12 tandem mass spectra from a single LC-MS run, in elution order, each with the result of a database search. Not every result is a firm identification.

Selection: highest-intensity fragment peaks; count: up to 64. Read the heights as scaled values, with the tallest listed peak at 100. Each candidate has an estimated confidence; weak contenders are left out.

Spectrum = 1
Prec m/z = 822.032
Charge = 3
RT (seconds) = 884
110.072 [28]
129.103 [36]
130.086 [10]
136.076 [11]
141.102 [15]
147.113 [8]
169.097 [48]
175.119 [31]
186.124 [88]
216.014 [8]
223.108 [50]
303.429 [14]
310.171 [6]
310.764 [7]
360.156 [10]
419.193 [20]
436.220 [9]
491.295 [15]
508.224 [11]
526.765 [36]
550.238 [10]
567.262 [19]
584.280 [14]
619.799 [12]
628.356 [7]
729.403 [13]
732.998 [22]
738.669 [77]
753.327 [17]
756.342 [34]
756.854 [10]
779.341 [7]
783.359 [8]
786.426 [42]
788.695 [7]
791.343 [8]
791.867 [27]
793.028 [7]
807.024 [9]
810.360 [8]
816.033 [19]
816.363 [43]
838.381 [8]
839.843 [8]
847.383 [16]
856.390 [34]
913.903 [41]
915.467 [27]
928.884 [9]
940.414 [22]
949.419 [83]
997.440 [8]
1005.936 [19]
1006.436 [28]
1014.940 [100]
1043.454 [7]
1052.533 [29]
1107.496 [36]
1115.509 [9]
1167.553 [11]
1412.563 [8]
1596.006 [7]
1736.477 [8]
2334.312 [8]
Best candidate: SYK[+57.0215]MADEAGSEADHEGTHSTKR
Conf.: fair, 70%
Assignments:
- 175.119: y1
- 491.295: y4
- 628.356: y5
- 729.403: y6
- 786.426: y7
- 915.467: y8
- 1052.533: y9
- 526.765: y9 2+
- 1167.553: y10
- 584.280: y10 2+
- 619.799: y11 2+
- 756.342: y14 2+
- 791.867: y15 2+
- 856.390: y16 2+
- 913.903: y17 2+
- 949.419: y18 2+
- 1014.940: y19 2+
- 1107.496: y20 2+
- 738.669: y20 3+
- 793.028: y21 3+
- 436.220: b3
- 567.262: b4
- 753.327: b6
- 1412.563: b13
- 839.843: b15 2+
- 783.359: y15-NH3 2+
- 847.383: y16-H2O 2+
- 940.414: y18-H2O 2+
- 1005.936: y19-H2O 2+
- 1006.436: y19-NH3 2+
- 419.193: b3-NH3
- 550.238: b4-NH3
- 223.108: a2
- 816.033: precursor-H2O 3+
- 816.363: precursor-NH3 3+
- 110.072: immonium H
- 136.076: immonium Y

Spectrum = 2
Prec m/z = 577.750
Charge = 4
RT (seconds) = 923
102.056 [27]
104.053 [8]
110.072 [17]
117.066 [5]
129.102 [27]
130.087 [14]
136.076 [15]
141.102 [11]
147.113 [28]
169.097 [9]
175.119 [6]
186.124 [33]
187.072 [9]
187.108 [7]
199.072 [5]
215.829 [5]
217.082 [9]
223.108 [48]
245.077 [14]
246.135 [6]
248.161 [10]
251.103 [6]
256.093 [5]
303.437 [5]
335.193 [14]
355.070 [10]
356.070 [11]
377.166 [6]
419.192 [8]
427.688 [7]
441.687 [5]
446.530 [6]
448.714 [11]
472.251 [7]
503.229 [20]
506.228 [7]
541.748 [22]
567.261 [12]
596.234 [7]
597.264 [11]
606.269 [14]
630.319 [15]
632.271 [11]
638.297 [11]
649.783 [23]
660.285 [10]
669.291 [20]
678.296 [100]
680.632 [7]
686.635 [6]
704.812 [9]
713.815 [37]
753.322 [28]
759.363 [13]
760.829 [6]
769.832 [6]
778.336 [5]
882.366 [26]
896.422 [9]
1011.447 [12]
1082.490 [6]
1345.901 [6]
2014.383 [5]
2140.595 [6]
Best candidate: SYK[+57.0215]MADEAGSEADHEGTHSTK
Conf.: fair, 70%
Assignments:
- 147.113: y1
- 248.161: y2
- 335.193: y3
- 472.251: y4
- 630.319: y6
- 759.363: y7
- 896.422: y8
- 448.714: y8 2+
- 1011.447: y9
- 506.228: y9 2+
- 1082.490: y10
- 541.748: y10 2+
- 606.269: y11 2+
- 649.783: y12 2+
- 678.296: y13 2+
- 713.815: y14 2+
- 778.336: y15 2+
- 686.635: y19 3+
- 251.103: b2
- 567.261: b4
- 638.297: b5
- 753.322: b6
- 377.166: b6 2+
- 882.366: b7
- 441.687: b7 2+
- 129.102: y1-H2O
- 130.087: y1-NH3
- 597.264: y11-H2O 2+
- 669.291: y13-H2O 2+
- 704.812: y14-H2O 2+
- 419.192: b3-NH3
- 223.108: a2
- 187.072: internal AD
- 199.072: internal SE-H2O
- 217.082: internal SE
- 245.077: internal DE
- 503.229: internal K[+57.0215]MAD
- 102.056: immonium E
- 104.053: immonium M
- 110.072: immonium H
- 136.076: immonium Y

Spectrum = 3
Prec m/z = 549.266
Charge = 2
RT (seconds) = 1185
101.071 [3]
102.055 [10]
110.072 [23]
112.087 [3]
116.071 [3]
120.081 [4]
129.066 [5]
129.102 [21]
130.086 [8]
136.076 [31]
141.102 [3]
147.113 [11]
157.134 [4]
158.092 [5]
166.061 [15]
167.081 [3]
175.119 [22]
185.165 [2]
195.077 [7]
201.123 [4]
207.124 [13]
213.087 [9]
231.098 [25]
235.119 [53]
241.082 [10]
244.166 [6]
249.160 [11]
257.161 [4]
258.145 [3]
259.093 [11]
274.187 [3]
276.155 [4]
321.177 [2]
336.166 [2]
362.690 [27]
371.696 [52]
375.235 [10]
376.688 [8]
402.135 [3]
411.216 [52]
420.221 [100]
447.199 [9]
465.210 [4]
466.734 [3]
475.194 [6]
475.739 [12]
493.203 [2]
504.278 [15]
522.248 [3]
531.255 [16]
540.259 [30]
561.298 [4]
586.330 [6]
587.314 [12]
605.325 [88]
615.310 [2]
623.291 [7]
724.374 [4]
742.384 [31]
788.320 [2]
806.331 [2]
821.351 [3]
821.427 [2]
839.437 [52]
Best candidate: EEPHTETVR
Conf.: firm, 99%
Share of listed intensity explained: 76% | Bond coverage: 7 of 8 | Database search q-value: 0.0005 | Stretches of unproven order: none
Assignments:
- 175.119: y1
- 274.187: y2
- 375.235: y3
- 504.278: y4
- 605.325: y5
- 742.384: y6
- 371.696: y6 2+
- 839.437: y7
- 420.221: y7 2+
- 259.093: b2
- 493.203: b4
- 158.092: y1-NH3
- 257.161: y2-NH3
- 587.314: y5-H2O
- 724.374: y6-H2O
- 362.690: y6-H2O 2+
- 821.427: y7-H2O
- 411.216: y7-H2O 2+
- 475.739: y8-H2O 2+
- 241.082: b2-H2O
- 475.194: b4-H2O
- 806.331: b7-H2O
- 102.055: a1
- 231.098: a2
- 465.210: a4
- 540.259: precursor-H2O 2+
- 201.123: internal TV
- 207.124: internal PH-CO
- 235.119: internal PH
- 336.166: internal PHT
- 110.072: immonium H
- 112.087: immonium R-NH3

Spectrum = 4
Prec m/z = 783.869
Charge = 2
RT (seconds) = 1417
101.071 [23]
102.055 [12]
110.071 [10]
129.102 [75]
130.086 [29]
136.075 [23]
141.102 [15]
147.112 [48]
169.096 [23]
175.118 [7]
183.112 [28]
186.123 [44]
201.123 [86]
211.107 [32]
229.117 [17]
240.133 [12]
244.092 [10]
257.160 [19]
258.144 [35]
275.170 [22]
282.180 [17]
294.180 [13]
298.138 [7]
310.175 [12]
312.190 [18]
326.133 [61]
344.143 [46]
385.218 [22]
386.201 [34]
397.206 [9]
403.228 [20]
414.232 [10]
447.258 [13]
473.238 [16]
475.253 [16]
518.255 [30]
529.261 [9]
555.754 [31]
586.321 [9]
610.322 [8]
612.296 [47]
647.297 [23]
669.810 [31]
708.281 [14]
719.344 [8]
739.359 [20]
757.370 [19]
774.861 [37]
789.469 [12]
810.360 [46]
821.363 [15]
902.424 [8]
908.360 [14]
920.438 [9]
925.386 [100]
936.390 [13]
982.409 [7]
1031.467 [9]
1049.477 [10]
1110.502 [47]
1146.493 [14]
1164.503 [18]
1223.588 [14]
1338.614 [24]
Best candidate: EVDLK[+57.0215]DYEDQQK
Conf.: fair, 75%
Assignments:
- 147.112: y1
- 275.170: y2
- 403.228: y3
- 518.255: y4
- 647.297: y5
- 810.360: y6
- 925.386: y7
- 1110.502: y8
- 555.754: y8 2+
- 1223.588: y9
- 612.296: y9 2+
- 1338.614: y10
- 669.810: y10 2+
- 719.344: y11 2+
- 229.117: b2
- 344.143: b3
- 757.370: b6
- 920.438: b7
- 1049.477: b8
- 1164.503: b9
- 129.102: y1-H2O
- 130.086: y1-NH3
- 257.160: y2-H2O
- 258.144: y2-NH3
- 385.218: y3-H2O
- 386.201: y3-NH3
- 908.360: y7-NH3
- 211.107: b2-H2O
- 326.133: b3-H2O
- 739.359: b6-H2O
- 902.424: b7-H2O
- 1031.467: b8-H2O
- 1146.493: b9-H2O
- 102.055: a1
- 201.123: a2
- 774.861: precursor-H2O 2+
- 244.092: internal DQ
- 414.232: internal DLK[+57.0215]
- 529.261: internal DLK[+57.0215]D
- 101.071: immonium Q
- 136.075: immonium Y

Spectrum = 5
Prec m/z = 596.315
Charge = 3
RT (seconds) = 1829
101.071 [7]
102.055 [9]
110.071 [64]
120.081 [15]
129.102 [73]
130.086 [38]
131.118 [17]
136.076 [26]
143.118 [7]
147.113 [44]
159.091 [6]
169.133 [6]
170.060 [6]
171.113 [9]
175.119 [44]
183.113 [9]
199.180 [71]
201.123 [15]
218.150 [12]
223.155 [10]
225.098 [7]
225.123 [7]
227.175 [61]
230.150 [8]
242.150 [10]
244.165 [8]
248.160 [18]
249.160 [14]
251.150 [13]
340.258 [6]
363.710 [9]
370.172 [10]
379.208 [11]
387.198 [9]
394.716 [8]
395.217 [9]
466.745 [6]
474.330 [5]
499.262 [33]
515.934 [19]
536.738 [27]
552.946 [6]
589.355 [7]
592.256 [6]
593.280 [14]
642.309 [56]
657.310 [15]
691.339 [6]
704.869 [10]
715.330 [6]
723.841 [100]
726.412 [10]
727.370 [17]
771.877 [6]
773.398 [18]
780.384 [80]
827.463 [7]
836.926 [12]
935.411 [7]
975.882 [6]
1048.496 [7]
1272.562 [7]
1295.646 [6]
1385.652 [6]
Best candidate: LQHLEN[-17.0265]ELTHDIITK
Conf.: fair, 70%
Assignments:
- 147.113: y1
- 248.160: y2
- 474.330: y4
- 589.355: y5
- 726.412: y6
- 363.710: y6 2+
- 827.463: y7
- 1295.646: y11
- 704.869: y12 2+
- 773.398: y13 2+
- 515.934: y13 3+
- 242.150: b2
- 379.208: b3
- 657.310: b11 2+
- 129.102: y1-H2O
- 130.086: y1-NH3
- 230.150: y2-H2O
- 225.123: b2-NH3
- 101.071: immonium Q
- 102.055: immonium E
- 110.071: immonium H

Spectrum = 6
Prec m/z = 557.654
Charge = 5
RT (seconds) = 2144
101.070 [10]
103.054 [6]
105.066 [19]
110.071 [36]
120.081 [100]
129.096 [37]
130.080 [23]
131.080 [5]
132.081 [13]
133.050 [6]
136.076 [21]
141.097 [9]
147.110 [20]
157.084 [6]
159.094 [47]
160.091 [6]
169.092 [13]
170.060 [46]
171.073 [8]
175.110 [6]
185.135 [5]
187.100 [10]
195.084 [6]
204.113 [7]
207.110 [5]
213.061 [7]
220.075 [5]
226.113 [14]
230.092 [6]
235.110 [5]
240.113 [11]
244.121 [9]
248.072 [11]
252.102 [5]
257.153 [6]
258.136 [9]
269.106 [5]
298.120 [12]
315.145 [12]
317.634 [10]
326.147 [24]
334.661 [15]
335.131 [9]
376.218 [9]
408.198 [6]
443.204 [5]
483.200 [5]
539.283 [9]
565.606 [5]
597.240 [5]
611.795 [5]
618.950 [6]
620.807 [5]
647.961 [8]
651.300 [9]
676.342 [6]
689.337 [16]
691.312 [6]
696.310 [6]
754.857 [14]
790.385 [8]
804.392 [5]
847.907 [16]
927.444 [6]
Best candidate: unidentified

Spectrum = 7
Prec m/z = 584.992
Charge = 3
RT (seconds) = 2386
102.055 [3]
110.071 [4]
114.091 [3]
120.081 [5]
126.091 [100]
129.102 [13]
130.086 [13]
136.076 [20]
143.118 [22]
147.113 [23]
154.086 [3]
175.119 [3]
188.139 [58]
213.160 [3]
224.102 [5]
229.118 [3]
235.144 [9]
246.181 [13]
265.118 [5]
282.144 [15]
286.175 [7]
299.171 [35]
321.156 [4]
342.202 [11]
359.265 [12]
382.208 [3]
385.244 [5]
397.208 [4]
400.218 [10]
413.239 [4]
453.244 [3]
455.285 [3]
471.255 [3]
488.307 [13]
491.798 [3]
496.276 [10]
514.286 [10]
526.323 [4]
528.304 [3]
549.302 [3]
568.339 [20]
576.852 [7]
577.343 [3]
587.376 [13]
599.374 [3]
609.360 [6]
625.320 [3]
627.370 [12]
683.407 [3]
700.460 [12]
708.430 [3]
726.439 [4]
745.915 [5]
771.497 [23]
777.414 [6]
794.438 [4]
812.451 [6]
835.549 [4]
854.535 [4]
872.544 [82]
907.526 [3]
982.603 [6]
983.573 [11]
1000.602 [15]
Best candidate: unidentified

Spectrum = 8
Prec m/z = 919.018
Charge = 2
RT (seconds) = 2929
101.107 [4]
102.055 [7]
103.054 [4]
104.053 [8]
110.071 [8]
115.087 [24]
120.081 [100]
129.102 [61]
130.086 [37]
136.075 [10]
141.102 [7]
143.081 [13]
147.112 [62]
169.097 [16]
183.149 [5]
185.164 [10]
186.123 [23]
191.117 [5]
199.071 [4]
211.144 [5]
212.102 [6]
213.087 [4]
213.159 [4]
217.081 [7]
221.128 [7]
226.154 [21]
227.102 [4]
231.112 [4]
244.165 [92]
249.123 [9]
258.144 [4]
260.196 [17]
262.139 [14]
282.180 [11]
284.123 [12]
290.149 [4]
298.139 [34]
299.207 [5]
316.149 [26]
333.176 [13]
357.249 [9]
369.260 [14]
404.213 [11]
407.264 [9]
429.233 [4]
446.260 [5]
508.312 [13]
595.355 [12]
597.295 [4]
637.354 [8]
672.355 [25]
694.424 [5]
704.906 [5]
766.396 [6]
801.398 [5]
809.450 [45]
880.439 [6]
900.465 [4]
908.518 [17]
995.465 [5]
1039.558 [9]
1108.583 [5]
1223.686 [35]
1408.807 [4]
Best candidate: DTVIK[+57.0215]PLLVEPEGLEK
Conf.: good, 90%
Share of listed intensity explained: 35% | Bond coverage: 9 of 15 | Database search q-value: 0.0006 | Stretches of unproven order: D1-T2, P6-L8, P11-E12, G13-E15
Assignments:
- 147.112: y1
- 446.260: y4
- 672.355: y6
- 801.398: y7
- 900.465: y8
- 1223.686: y11
- 1408.807: y12
- 704.906: y12 2+
- 217.081: b2
- 316.149: b3
- 429.233: b4
- 129.102: y1-H2O
- 130.086: y1-NH3
- 258.144: y2-H2O
- 199.071: b2-H2O
- 298.139: b3-H2O
- 284.123: internal PEG
- 101.107: immonium K
- 102.055: immonium E

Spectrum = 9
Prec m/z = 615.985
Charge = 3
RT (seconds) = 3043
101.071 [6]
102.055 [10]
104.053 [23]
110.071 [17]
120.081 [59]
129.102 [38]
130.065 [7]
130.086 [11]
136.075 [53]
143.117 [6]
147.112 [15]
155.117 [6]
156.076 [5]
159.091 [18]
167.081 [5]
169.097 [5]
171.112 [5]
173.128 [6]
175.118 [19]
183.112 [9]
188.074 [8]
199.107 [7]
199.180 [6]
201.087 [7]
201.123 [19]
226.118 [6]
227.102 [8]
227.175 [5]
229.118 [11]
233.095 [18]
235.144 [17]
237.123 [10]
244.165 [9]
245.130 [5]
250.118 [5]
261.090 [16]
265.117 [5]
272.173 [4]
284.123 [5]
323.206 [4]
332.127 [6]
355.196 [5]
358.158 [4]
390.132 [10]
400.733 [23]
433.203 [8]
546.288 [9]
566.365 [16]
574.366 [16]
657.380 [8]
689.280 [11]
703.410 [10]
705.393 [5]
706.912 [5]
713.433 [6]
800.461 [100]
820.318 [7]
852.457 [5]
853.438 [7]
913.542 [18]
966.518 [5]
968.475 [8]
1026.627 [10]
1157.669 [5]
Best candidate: MEEVEAMLLPETLK[+57.0215]R
Conf.: fair, 70%
Assignments:
- 175.118: y1
- 574.366: y4
- 703.410: y5
- 800.461: y6
- 400.733: y6 2+
- 913.542: y7
- 1026.627: y8
- 1157.669: y9
- 261.090: b2
- 390.132: b3
- 689.280: b6
- 820.318: b7
- 233.095: a2
- 332.127: internal EAM
- 358.158: internal EEV
- 102.055: immonium E
- 104.053: immonium M

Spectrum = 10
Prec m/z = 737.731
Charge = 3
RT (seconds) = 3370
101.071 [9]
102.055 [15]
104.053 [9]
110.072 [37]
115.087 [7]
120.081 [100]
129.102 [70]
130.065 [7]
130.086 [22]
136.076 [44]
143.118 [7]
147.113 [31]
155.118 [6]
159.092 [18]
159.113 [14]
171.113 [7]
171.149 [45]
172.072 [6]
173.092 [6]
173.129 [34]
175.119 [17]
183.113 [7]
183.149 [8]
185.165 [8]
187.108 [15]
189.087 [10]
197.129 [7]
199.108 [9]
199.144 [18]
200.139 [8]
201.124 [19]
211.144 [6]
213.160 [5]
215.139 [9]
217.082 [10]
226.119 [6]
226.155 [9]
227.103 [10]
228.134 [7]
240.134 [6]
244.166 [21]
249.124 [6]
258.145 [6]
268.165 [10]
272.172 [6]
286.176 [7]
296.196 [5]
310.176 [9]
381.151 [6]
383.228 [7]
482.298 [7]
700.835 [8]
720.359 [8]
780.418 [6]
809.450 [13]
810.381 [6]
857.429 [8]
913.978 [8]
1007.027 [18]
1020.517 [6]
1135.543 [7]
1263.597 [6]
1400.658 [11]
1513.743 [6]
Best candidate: VVSVLTVLHQDWLN[-17.0265]GKEYK
Conf.: fair, 65%
Assignments:
- 147.113: y1
- 310.176: y2
- 1020.517: y8
- 1135.543: y9
- 1263.597: y10
- 1400.658: y11
- 700.835: y11 2+
- 1513.743: y12
- 857.429: y14 2+
- 913.978: y15 2+
- 1007.027: y17 2+
- 199.144: b2
- 286.176: b3
- 129.102: y1-H2O
- 130.086: y1-NH3
- 268.165: b3-H2O
- 171.149: a2
- 381.151: internal HQD
- 101.071: immonium Q
- 102.055: immonium E
- 110.072: immonium H
- 136.076: immonium Y
- 159.092: immonium W

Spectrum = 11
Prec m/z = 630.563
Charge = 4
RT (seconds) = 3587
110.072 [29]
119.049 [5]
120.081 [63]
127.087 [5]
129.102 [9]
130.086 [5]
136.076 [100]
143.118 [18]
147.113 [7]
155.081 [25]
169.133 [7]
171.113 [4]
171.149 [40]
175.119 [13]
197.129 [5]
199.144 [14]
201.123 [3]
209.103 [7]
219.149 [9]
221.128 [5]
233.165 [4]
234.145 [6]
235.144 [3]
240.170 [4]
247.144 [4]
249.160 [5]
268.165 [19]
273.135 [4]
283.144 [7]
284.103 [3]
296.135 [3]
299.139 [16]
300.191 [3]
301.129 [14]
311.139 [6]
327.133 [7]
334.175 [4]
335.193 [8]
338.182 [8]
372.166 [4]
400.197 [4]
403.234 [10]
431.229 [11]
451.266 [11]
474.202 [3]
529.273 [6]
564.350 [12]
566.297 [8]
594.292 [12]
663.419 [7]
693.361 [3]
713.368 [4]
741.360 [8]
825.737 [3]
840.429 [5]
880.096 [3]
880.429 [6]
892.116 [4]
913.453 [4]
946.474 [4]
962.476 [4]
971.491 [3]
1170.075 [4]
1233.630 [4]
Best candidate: unknown

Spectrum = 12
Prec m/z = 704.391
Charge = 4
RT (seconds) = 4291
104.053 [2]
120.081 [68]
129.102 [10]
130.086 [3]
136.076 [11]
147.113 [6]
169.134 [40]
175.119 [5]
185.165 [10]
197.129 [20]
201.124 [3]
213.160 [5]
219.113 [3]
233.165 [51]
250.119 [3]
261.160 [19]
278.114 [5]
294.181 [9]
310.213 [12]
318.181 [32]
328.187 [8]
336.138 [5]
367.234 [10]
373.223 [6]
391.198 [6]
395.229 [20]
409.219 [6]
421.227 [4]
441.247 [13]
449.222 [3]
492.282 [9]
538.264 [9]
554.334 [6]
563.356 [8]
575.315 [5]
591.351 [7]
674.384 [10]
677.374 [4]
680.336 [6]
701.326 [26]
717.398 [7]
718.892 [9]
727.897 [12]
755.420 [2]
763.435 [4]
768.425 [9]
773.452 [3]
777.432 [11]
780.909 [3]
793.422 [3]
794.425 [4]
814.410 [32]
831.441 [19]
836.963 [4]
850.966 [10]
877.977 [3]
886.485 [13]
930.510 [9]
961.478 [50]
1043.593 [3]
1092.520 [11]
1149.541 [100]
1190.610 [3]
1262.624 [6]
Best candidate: IVDLVK[+57.0215]ELDRDTVFALVNYIFFK
Conf.: tentative, 55%
Close rivals: IVDLVKELDRD[+57.0215]TVFALVNYIFFK [speculative, 10%]
Assignments (top candidate):
- 147.113: y1
- 294.181: y2
- 441.247: y3
- 554.334: y4
- 717.398: y5
- 831.441: y6
- 930.510: y7
- 1043.593: y8
- 213.160: b2
- 328.187: b3
- 677.374: b11 2+
- 727.897: b12 2+
- 777.432: b13 2+
- 850.966: b14 2+
- 886.485: b15 2+
- 129.102: y1-H2O
- 130.086: y1-NH3
- 814.410: y6-NH3
- 718.892: b12-H2O 2+
- 768.425: b13-H2O 2+
- 877.977: b15-NH3 2+
- 185.165: a2
- 318.181: internal VFA
- 391.198: internal NYI
- 538.264: internal NYIF
- 120.081: immonium F
- 136.076: immonium Y

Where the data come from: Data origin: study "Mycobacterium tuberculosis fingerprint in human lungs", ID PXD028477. Species listed for the study: Homo sapiens and Mycobacterium tuberculosis H37Rv. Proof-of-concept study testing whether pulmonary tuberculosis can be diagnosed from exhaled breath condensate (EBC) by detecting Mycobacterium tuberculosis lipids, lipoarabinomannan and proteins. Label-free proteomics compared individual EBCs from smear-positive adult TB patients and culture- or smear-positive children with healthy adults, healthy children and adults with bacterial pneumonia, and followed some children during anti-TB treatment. Conditions of this sample: material: exhaled breath condensate; extract: total protein, trypsin digest. Proteins were digested with trypsin. Mass spectrometer used: Q Exactive HF-X.